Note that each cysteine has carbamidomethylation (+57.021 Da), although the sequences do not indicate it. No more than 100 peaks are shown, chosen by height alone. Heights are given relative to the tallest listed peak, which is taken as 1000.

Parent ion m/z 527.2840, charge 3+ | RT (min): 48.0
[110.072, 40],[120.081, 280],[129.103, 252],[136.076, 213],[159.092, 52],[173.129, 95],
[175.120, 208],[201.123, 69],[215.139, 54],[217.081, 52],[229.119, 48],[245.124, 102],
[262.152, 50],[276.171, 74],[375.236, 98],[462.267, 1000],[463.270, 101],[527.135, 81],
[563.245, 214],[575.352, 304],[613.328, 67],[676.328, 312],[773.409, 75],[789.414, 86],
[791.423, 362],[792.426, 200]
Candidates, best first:
1) FKGDDILDTISLSR - 99%
PTMs: none; Precursor mass error: +3.1 ppm; Share of listed intensity explained: 84%; Measured neutral mass: 1578.830 Da
Assigned peaks:
- 120.08: F immonium
- 173.13: internal IS-CO
- 175.12: y1
- 201.12: internal IS
- 215.14: internal TI
- 217.08: internal DT
- 229.12: internal DI
- 245.12: y2-NH3
- 262.15: y2
- 276.17: b2
- 375.24: y3
- 462.27: y4
- 463.27: y4 M+1
- 563.25: b5
- 575.35: y5
- 676.33: b6
- 773.41: y7-H2O
- 789.41: b7
- 791.42: y7
- 792.43: y7 M+1

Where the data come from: Proteins were proteolysed with trypsin. Instrument: Q Exactive HF (fragmentation by HCD).